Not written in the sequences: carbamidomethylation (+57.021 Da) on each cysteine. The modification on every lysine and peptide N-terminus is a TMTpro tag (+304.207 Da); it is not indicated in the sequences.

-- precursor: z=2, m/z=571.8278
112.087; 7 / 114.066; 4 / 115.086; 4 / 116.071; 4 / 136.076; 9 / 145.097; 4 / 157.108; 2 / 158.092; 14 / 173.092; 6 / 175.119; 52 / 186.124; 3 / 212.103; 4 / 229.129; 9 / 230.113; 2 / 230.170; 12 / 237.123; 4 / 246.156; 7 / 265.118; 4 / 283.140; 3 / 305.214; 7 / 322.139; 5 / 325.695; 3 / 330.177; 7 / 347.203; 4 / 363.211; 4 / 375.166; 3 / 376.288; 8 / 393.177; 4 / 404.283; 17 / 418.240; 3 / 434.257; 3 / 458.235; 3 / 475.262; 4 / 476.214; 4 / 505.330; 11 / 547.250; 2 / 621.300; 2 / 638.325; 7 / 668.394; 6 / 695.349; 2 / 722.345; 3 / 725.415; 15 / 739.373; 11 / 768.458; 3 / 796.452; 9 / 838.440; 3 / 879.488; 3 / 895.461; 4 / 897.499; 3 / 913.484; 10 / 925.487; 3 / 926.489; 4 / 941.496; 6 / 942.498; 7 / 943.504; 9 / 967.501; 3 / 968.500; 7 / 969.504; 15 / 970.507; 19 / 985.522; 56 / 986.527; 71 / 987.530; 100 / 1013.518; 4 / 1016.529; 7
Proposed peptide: VTYGATAR
Estimated confidence: 0.99
Formula: C44[13C]7H84N12[15N]2O15
Monoisotopic mass: 1141.6416 Da
Precursor mass error: -0.5 ppm
Explained intensity: 38%
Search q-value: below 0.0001
Protein match: Chondroitin sulfate proteoglycan 4 (CSPG4, Q6UVK1)
Position in protein: 857-864
Organism: Homo sapiens
Residues the ladder does not order: none
Explained peaks:
* 112.09 = imm R-NH3
* 136.08 = imm Y
* 157.11 = y1-H2O
* 158.09 = y1-NH3
* 175.12 = y1
* 212.10 = int. GAT-H2O
* 229.13 = y2-NH3
* 230.11 = int. GAT
* 246.16 = y2
* 305.21 = tag ion
* 322.14 = int. TYG
* 330.18 = y3-NH3
* 347.20 = y3
* 376.29 = a1
* 393.18 = int. TYGA
* 404.28 = b1
* 418.24 = y4
* 458.24 = y5-NH3
* 475.26 = y5
* 505.33 = b2
* 621.30 = y6-NH3
* 638.33 = y6
* 668.39 = b3
* 722.35 = y7-NH3
* 725.42 = b4
* 739.37 = y7
* 768.46 = a5
* 796.45 = b5
* 879.49 = b6-H2O
* 897.50 = b6

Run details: The sample is from Homo sapiens. Digestion protease: trypsin. Tandem mass spectra were obtained on Orbitrap Exploris 480 by means of HCD fragmentation.